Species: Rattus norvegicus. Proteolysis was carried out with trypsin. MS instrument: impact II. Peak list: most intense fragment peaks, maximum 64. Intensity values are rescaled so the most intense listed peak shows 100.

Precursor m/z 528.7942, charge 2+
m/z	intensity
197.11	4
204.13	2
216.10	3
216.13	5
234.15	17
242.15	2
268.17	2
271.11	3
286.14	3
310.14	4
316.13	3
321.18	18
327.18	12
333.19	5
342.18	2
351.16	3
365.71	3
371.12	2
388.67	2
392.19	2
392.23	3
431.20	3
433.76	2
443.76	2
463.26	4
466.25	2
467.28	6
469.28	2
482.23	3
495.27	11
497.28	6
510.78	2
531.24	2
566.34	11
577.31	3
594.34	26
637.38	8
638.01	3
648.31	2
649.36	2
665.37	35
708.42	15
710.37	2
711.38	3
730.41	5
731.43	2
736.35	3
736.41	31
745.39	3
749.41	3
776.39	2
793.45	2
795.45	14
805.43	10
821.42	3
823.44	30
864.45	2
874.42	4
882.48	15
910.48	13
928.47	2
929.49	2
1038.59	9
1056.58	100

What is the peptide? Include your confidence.
[Acetyl]-AGRPAVAASSK (very high)

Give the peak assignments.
{"parent": 1056.58, "b7": 665.37, "b8": 736.41, "b9": 823.44, "b6": 594.34, "y3": 321.18, "y2": 234.15, "a8": 708.42, "a10": 882.48, "a9": 795.45, "b10": 910.48, "b3": 327.18, "a6": 566.34, "b5": 495.27, "b9-18": 805.43, "a7": 637.38, "y2-18": 216.13, "y8": 730.41, "b7^2": 333.19, "y5": 463.26, "b6-17": 577.31, "y8^2": 365.71, "internal AVA": 242.15, "internal PAV": 268.17, "y9^2": 443.76}

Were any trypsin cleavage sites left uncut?
No site was missed.

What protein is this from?
Cytochrome b-c1 complex subunit 7 (Uqcrb, K3W4V0), residues 2 to 12.